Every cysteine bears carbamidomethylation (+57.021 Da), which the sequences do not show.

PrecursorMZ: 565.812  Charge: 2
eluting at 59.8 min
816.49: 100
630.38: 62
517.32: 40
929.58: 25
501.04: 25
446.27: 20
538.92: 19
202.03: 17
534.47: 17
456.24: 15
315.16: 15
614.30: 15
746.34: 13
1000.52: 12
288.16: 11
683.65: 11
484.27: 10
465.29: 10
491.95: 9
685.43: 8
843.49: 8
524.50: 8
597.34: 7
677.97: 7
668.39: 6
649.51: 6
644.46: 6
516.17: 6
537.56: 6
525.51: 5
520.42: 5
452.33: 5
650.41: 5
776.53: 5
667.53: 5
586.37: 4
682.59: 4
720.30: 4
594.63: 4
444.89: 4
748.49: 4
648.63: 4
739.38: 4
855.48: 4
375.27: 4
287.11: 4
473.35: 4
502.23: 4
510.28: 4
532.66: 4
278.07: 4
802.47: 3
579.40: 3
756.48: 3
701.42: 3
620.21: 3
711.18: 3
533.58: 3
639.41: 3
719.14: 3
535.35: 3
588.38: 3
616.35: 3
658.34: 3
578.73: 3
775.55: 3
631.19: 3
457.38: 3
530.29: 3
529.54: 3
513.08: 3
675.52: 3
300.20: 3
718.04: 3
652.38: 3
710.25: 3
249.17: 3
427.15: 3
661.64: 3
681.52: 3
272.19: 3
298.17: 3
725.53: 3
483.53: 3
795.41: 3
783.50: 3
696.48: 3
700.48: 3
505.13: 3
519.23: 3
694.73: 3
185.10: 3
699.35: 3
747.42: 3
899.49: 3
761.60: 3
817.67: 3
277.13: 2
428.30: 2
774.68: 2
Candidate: SNIWLAAVT[Formyl]K
ID confidence: 90%
Elemental formula: C52H83N13O15
Matched intensity: 51%
Cleavages seen: 7 of 9
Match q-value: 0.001
Precursor neutral mass: 1129.609 Da
Annotated peaks: 375.27 y3 | 446.27 y4 | 517.32 y5 | 630.38 y6 | 816.49 y7 | 929.58 y8 | 465.29 y8++ | 202.03 b2 | 315.16 b3 | 614.30 b5 | 685.43 b6 | 756.48 b7 | 855.48 b8 | 456.24 y8-H2O++ | 185.10 b2-NH3 | 298.17 b3-NH3 | 484.27 b4-NH3 | 597.34 b5-NH3 | 668.39 b6-NH3 | 739.38 b7-NH3 | 473.35 a4 | 631.19 y6 isotope | 817.67 y7 isotope

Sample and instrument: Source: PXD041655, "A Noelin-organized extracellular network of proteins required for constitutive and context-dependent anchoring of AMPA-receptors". Species in the dataset: Mus musculus and Rattus norvegicus. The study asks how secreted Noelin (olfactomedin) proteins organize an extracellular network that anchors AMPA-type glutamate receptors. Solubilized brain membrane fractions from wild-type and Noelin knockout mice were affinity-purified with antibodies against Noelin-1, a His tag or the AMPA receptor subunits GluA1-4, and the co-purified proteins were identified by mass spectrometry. Conditions of this sample: method: Orbitrap Elite, nanoLC-MS/MS, CID top-10, positive; genotype: wild type; treatment: affinity purification with anti-GluA1-4 antibody mix. The digestion used trypsin. Fragment ions were generated by CID. Expect fragment mass errors of up to 0.5 m/z.